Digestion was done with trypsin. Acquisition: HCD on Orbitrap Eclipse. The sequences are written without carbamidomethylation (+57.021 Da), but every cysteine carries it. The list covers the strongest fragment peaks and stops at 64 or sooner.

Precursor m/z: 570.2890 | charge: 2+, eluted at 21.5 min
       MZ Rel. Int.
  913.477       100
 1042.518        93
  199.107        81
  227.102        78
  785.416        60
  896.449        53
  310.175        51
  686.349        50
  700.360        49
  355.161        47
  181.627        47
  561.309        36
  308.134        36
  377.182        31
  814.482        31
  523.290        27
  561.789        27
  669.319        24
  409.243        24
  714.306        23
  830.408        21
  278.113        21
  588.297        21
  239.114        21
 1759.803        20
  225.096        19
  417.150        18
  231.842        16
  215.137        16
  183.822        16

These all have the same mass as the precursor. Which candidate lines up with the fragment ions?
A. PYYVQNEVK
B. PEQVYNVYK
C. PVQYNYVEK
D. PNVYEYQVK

Candidate B.

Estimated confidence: secure
Fragment matches: a2 = 199.107, b2 = 227.102, int(YN) = 278.113, y2 = 310.175, b3 = 355.161, int(VYN) = 377.182, y3 = 409.243, y4 = 523.290, y5-NH3 = 669.319, y5 = 686.349, b6-NH3 = 714.306, y6 = 785.416, b7 = 830.408, y7-NH3 = 896.449, y7 = 913.477, y8 = 1042.518